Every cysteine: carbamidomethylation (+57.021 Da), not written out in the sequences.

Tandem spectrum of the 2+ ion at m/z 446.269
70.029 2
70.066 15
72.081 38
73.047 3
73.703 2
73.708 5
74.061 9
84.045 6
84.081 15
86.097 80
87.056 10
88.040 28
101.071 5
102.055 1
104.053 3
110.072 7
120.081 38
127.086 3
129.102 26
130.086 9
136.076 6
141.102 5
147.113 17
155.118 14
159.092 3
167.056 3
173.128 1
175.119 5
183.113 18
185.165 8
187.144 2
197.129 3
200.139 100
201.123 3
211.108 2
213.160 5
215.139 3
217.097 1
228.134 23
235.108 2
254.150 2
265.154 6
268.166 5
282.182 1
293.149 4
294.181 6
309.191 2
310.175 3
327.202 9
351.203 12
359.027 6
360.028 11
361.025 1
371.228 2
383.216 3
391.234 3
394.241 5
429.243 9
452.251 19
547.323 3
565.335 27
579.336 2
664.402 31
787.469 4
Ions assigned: y1 +K at 147.113 | y2 +F at 294.181 | y3 +G at 351.203 | y4 +T at 452.251 | y5 +L at 565.335 | y6 +V at 664.402 | b2 +NL at 228.134 | b3 +V at 327.202 | y1-H2O at 129.102 | y1-NH3 at 130.086 | y5-H2O at 547.323 | b2-NH3 at 211.108 | b3-H2O at 309.191 | b3-NH3 at 310.175 | a1 at 87.056 | a2 at 200.139 | int(LV-CO) at 185.165 | int(LT-CO) at 187.144 | int(LT-H2O) at 197.129 | int(LV) at 213.160 | int(LT) at 215.139 | int(VLTG) at 371.228 | V immonium at 72.081 | T immonium at 74.061 | K-NH3 immonium at 84.081 | L/I immonium at 86.097 | F immonium at 120.081
Shortlist:
* NLVLTGFK: confident, 99%
Formula: C42H70N10O11; Share of listed intensity explained: 71%; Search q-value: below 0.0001; Organism: Nematostella vectensis; Observed mass: 890.523 Da; Order taken from the database: N1-L2

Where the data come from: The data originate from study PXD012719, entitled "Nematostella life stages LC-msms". The sample material stems from Nematostella vectensis. Peptides were produced with trypsin as the protease. Setup: Q Exactive, HCD.